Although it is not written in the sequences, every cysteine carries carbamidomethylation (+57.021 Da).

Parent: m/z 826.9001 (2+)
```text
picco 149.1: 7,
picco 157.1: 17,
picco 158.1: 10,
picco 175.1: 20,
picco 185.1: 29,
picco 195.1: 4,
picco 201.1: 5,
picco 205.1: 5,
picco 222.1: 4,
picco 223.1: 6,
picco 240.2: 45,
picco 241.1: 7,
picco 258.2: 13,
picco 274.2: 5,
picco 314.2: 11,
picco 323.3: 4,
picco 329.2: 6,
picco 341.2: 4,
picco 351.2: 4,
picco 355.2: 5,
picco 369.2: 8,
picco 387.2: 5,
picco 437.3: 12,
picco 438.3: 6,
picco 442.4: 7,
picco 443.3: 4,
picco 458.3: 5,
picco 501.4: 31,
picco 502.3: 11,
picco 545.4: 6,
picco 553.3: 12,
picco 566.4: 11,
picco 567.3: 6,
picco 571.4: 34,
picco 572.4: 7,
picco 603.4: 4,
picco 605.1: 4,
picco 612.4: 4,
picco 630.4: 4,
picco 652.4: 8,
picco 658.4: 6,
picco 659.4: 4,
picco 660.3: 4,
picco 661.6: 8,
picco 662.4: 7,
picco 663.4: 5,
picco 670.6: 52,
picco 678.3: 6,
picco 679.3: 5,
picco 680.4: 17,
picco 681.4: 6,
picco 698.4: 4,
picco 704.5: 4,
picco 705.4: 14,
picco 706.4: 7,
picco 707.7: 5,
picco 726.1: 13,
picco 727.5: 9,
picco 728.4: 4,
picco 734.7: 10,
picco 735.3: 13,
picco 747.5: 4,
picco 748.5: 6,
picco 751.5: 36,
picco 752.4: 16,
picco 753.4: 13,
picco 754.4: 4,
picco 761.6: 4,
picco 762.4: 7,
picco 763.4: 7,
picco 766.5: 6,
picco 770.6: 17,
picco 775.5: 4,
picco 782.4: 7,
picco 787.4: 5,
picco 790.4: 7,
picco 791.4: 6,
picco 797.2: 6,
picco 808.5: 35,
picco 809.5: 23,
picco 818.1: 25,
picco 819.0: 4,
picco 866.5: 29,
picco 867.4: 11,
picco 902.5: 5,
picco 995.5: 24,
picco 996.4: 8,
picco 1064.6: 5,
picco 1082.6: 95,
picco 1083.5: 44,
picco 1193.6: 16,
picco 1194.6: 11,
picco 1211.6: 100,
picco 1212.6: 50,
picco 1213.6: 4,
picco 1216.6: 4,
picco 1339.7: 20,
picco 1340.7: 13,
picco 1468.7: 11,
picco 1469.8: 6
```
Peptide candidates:
  LAEKESEDANEYVR, 99%
Formula: C69H109N19O28
Monoisotopic mass: 1651.7689 Da
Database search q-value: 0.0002
Protein: Clu domain-containing protein (Tb08.4A8.470, Q57UX4)
Taxon: Trypanosoma brucei
Stretches of unproven order: none
What each peak is:
| m/z | ion |
|---|---|
| 175.1 | y1 |
| 274.2 | y2 |
| 437.3 | y3 |
| 566.4 | y4 |
| 680.4 | y5 |
| 751.5 | y6 |
| 866.5 | y7 |
| 995.5 | y8 |
| 1082.6 | y9 |
| 1211.6 | y10 |
| 1339.7 | y11 |
| 670.6 | y11(2+) |
| 1468.7 | y12 |
| 770.6 | y13(2+) |
| 185.1 | b2 |
| 314.2 | b3 |
| 442.4 | b4 |
| 571.4 | b5 |
| 658.4 | b6 |
| 787.4 | b7 |
| 902.5 | b8 |
| 1216.6 | b11 |
| 1064.6 | y9-H2O |
| 1193.6 | y10-H2O |
| 726.1 | y12-H2O(2+) |
| 553.3 | b5-H2O |
| 630.4 | a6 |
| 157.1 | y1-H2O or a2 |
| 818.1 | parent-H2O(2+) |
| 572.4 | b5 isotope |
| 681.4 | y5 isotope |
| 752.4 | y6 isotope |
| 867.4 | y7 isotope |
| 996.4 | y8 isotope |
| 1083.5 | y9 isotope |
| 1212.6 | y10 isotope |
| 1340.7 | y11 isotope |
| 1469.8 | y12 isotope |

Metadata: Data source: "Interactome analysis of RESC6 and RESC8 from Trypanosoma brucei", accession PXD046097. Biological source: Trypanosoma brucei. Sample details: strain: procyclic form 29-13; material: mitochondrial extract; extract: streptavidin pulldown of biotinylated proteins; genotype: RESC8-TurboID, RESC14 RNAi. Protease for the digest: trypsin. The instrument in this experiment was Orbitrap Fusion Lumos; ions were fragmented by HCD. The fragment scans are low resolution (about ±0.5 m/z).